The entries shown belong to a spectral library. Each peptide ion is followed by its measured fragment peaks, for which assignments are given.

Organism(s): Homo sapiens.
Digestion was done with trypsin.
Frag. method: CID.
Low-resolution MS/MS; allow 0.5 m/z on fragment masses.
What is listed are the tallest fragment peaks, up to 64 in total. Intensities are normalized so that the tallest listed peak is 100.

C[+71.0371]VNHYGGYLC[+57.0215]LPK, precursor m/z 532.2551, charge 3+
738.28 | 100;
661.72 | 49 = y11^2+;
630.57 | 24 = y5;
514.35 | 23;
469.54 | 20;
517.43 | 20 = y4;
496.36 | 14;
523.59 | 14;
522.66 | 11;
659.91 | 11;
907.76 | 11 = y8;
739.14 | 11;
520.95 | 10;
524.47 | 10;
497.39 | 10;
504.43 | 10;
513.39 | 9;
272.32 | 9;
525.43 | 8;
602.65 | 8;
668.78 | 8;
515.41 | 8;
653.03 | 8;
425.54 | 7;
850.70 | 7 = y7;
802.59 | 7 = b7;
674.19 | 7;
244.31 | 7 = y2;
518.52 | 7 = y4 isotope;
680.45 | 7;
519.75 | 6;
599.97 | 6;
631.57 | 6 = y5 isotope;
711.22 | 6 = y12^2+;
298.99 | 6;
644.54 | 6;
729.80 | 5;
619.82 | 5;
505.64 | 5;
908.80 | 5 = y8 isotope;
483.50 | 5 = b8^2+;
675.16 | 5;
330.97 | 5;
357.47 | 5 = y3;
397.53 | 5 = y6^2+;
476.69 | 5;
503.31 | 5;
344.85 | 5;
849.56 | 5;
793.65 | 4 = y6;
609.73 | 4;
662.61 | 4;
676.49 | 4 = b11^2+;
965.67 | 4 = b8;
315.86 | 4;
545.97 | 4;
246.28 | 4 = a2;
686.55 | 4;
474.71 | 4;
745.48 | 4 = b6;
480.29 | 4;
462.50 | 4;
568.18 | 3;
499.39 | 3
Probability correct: 90%

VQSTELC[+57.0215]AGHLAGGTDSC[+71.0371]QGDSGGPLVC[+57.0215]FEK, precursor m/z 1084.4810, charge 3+
1513.06 | 100 = y29^2+;
1335.43 | 58 = b27^2+;
1267.67 | 56 = b12;
583.27 | 50 = y4;
992.93 | 42 = y19^2+;
1265.66 | 40 = y12;
1072.95 | 34;
1513.84 | 33;
892.66 | 29 = y7;
1006.70 | 29 = y9;
1326.78 | 29;
1182.14 | 28 = y23^2+;
1066.81 | 25;
1266.63 | 24 = y12 isotope;
1217.85 | 24 = y24^2+;
1469.36 | 24 = y28^2+;
1504.03 | 24;
1354.43 | 23 = y26^2+;
1325.96 | 22;
1268.66 | 22 = b12 isotope;
1285.84 | 21 = b26^2+;
1803.91 | 21;
1208.72 | 21 = y11;
993.73 | 21;
964.78 | 20 = y18^2+;
1114.72 | 20 = b22-H2O^2+;
1093.64 | 19 = y10;
1336.29 | 19;
949.63 | 18 = y8;
682.41 | 17 = y5;
1393.83 | 16 = y13;
1065.85 | 16;
994.80 | 15;
1415.22 | 15 = b28^2+;
1297.60 | 14 = y25^2+;
1298.52 | 14;
1055.57 | 14 = a10;
1152.85 | 13;
1321.21 | 13;
1007.60 | 13 = y9 isotope;
1171.77 | 12 = b24-H2O^2+;
1163.76 | 12;
1196.75 | 11 = b11;
951.81 | 11;
1277.59 | 11;
950.61 | 11 = y8 isotope;
1286.72 | 11;
1504.71 | 11;
1276.72 | 11 = b26-H2O^2+;
1022.81 | 11 = b20^2+;
1416.23 | 11;
1094.69 | 11 = y10 isotope;
1209.70 | 11 = y11 isotope;
885.88 | 10;
985.77 | 10;
1598.99 | 9;
828.55 | 9;
1324.80 | 9 = b13;
1060.70 | 9;
1028.58 | 9 = y20^2+;
1685.00 | 9 = b17;
584.38 | 9 = y4 isotope;
1236.18 | 9;
975.98 | 9
Probability correct: 85%